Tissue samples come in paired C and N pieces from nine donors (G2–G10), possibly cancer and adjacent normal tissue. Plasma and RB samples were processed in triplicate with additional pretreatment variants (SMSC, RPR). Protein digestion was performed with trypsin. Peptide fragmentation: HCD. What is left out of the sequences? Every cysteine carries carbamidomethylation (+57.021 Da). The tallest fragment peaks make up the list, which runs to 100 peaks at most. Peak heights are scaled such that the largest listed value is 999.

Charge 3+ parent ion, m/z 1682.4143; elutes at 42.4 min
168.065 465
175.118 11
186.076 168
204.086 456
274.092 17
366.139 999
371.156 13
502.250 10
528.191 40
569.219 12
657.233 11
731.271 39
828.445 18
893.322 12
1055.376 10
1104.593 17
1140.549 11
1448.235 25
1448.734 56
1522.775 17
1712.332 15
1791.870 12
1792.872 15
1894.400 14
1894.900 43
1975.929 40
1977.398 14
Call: none found
Neutral mass: 5044.221 Da